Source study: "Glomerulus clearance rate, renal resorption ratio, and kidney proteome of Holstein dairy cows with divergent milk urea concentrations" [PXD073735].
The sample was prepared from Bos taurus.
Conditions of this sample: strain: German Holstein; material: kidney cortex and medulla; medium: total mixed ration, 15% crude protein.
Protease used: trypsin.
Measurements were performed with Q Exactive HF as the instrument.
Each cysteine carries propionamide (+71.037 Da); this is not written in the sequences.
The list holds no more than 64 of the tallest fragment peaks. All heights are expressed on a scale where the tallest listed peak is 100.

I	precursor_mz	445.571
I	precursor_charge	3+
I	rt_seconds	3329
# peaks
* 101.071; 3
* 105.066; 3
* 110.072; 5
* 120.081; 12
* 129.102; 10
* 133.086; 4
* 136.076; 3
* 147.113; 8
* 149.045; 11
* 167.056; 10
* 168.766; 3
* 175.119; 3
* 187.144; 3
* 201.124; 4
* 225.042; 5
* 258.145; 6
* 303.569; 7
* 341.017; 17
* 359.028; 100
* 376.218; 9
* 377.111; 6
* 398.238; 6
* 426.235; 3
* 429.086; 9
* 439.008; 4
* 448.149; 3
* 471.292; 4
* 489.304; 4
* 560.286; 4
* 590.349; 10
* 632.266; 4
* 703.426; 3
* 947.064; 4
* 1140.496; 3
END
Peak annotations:
Q immonium	101.071
y1-H2O	129.102
y1	147.113
y2-NH3	258.145
y3	376.218
b3	377.111
b4	448.149
y4-H2O	471.292
y4	489.304
y5	590.349
b6	632.266
y6	703.426
Ranking:
#1 SCDALALTLTQK (0.99)
PTMs: only the fixed ones
Bonds covered: 7 of 11
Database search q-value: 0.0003
Protein match: Plasmalemma vesicle associated protein (PLVAP, Q3ZC85)
Neutral mass: 1333.691 Da
Order not shown by the fragments: S1-D3, L5-A6, T10-Q11